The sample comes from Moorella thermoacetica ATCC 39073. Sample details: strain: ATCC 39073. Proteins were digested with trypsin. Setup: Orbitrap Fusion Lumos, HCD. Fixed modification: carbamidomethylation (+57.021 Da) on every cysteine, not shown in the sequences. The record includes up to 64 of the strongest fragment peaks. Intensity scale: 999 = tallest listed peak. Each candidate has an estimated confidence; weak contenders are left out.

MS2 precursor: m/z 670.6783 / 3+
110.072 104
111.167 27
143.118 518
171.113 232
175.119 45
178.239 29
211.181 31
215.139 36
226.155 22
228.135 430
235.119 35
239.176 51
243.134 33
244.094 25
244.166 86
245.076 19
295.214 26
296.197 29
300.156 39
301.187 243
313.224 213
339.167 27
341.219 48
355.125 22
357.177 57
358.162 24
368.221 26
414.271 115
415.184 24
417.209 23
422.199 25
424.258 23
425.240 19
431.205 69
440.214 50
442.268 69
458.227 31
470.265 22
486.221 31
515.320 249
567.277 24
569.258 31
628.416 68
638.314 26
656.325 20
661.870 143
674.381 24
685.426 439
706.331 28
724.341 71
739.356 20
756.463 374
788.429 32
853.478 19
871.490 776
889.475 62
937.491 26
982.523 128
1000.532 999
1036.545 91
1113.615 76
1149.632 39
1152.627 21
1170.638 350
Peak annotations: Imm-H 110.072; y1 175.119; b2 235.119; b7-H2O++ 422.199; b7++ 431.205; y6 674.381; b6-H2O 706.331; b6 724.341; y7 788.429; y8 889.475; y9 1036.545; y10 1149.632
Sequence: HPDQVFHLFTNGTLIDR (fairly high, 90%)
PTMs: none
Chemical formula: C91H136N26O26
Error: +0.6 ppm
Explained intensity: 9%
Bonds covered: 8 of 16
Residues whose order the peaks leave open: H1-P2, D3-F6, G12-D16
Probably mixed in: GLGLEDAGITLGPK (2+), giving b2 171.113; b3 228.135; y2 244.166; y3 301.187; b4 341.219; y4 414.271; b5 470.265; y5 515.320; b7 656.325; y7 685.426; y8 756.463; y9 871.490; y10 1000.532; y11 1113.615; y12 1170.638